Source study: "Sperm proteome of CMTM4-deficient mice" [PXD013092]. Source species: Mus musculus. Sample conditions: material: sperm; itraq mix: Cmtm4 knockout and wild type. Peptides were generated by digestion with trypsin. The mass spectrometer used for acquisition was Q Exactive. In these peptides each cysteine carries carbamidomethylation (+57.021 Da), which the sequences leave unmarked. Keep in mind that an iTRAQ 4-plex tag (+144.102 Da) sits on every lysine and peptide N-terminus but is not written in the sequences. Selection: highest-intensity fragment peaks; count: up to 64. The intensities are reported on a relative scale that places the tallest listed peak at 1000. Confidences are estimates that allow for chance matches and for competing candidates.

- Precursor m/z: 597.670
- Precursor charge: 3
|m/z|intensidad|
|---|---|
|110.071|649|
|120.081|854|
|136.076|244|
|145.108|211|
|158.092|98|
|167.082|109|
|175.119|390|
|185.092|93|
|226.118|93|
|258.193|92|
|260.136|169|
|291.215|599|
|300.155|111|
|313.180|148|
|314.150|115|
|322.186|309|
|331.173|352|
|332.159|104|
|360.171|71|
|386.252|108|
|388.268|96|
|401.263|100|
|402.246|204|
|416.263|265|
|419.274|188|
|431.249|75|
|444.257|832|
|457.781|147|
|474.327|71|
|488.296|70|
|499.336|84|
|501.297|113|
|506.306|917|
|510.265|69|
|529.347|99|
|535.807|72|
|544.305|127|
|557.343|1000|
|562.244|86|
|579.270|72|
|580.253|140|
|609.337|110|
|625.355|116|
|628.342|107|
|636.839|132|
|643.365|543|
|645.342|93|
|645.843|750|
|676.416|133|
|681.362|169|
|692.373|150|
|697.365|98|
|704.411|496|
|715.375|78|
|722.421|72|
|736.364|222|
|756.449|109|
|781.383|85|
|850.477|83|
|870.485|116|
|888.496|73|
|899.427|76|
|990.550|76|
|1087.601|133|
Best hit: DAILFPSFIHSQK
Posterior probability: 70%
Next best: DALLFPSFIHSQK (30%)
Peak annotations, taking the likeliest candidate: 557.343: b4, 506.306: y3, 120.081: F immonium, 444.257: b3, 110.071: H immonium, 291.215: y1, 643.365: y4, 704.411: b5, 331.173: b2, 322.186: y4++, 416.263: a3, 145.108: cleaved tag, 402.246: y2-NH3, 419.274: y2, 260.136: b1, 313.180: y4-H2O++, 676.416: a5, 1087.601: y8, 544.305: y8++, 625.355: y4-H2O, 870.485: b7-H2O, 314.150: FPS-H2O internal, 167.082: PS-H2O internal, 756.449: y5, 332.159: FPS internal, 401.263: y2-H2O, 529.347: a4, 185.092: PS internal, 990.550: y7, 888.496: b7, 488.296: y3-H2O